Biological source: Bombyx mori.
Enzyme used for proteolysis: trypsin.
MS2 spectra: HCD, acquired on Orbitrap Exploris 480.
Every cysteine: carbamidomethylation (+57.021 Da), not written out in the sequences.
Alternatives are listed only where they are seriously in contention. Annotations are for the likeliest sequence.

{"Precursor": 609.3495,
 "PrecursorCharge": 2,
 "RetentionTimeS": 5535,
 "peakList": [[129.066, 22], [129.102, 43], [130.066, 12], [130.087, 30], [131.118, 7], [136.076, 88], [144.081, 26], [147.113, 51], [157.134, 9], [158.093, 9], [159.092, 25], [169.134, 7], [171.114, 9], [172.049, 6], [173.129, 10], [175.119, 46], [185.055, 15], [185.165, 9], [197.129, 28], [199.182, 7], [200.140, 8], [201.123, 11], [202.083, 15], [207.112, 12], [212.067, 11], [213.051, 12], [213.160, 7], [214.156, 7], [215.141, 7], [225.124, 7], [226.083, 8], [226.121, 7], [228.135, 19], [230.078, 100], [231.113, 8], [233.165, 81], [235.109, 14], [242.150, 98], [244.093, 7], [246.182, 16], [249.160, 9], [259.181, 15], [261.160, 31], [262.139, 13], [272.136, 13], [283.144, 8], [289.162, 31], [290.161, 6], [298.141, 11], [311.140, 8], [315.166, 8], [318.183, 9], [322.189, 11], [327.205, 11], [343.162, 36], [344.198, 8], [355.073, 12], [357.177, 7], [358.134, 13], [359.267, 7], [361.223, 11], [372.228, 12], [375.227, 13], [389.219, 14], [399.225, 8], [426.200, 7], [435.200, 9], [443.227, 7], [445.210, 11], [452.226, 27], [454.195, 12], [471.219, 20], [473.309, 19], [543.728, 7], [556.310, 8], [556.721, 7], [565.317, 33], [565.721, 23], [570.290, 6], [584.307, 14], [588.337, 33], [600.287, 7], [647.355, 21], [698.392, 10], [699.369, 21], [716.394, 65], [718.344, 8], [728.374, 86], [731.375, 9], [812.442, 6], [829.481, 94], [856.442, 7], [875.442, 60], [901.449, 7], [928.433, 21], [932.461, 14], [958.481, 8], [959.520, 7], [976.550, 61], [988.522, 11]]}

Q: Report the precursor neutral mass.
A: 1216.684 Da, obtained as 2 × (m/z − 1.00728).

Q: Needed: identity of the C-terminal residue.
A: Lysine [K].

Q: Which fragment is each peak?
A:
147.113 → y1
246.182 → y2
359.267 → y3
473.309 → y4
588.337 → y5
716.394 → y6
829.481 → y7
976.550 → y8
129.066 → b2
242.150 → b3
389.219 → b4
129.102 → y1-H2O
130.087 → y1-NH3
698.392 → y6-H2O
699.369 → y6-NH3
959.520 → y8-NH3
214.156 → a3
361.223 → a4
327.205 → internal NLV
343.162 → internal DNL
357.177 → internal LQD
358.134 → internal QDN
471.219 → internal LQDN

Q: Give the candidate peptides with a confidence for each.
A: {"GALFLQDNLVK": "99%"}